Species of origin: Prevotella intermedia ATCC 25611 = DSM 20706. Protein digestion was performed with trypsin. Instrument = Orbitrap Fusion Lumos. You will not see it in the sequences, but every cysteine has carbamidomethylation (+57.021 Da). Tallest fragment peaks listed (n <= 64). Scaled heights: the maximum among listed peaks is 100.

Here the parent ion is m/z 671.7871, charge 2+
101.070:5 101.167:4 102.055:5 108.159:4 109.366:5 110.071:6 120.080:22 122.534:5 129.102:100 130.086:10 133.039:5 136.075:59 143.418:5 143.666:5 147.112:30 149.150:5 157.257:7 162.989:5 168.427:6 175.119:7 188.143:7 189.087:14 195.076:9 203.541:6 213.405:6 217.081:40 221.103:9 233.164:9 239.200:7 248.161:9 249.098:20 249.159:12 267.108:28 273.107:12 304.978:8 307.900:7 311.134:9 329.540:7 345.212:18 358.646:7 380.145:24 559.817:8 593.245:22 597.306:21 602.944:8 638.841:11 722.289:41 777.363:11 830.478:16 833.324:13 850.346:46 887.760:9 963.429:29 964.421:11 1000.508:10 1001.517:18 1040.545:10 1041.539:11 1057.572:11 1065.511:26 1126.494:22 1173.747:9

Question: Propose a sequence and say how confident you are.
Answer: SEYLQECSGNR (almost certain)

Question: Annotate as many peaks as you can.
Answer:
136.08	Imm-Y
850.35	y7+
722.29	y6+
217.08	b2+
963.43	y8+
380.15	b3+
593.25	y5+
1126.49	y9+
189.09	a2+
833.32	y7-NH3+
175.12	y1+
102.06	Imm-E
101.07	Imm-Q

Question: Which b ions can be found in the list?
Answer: b2 and b3.

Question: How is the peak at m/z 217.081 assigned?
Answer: At m/z 217.081 the ion is b2+, which denotes the first 2 residues (SE), charge 1+.

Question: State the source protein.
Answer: Patatin family protein (CTM50_04865, A0A2D3NAM9), residues 128 to 138; number of other genes with the same peptide: 11.

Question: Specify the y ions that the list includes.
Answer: y1, y5, y6, y7, y8 and y9.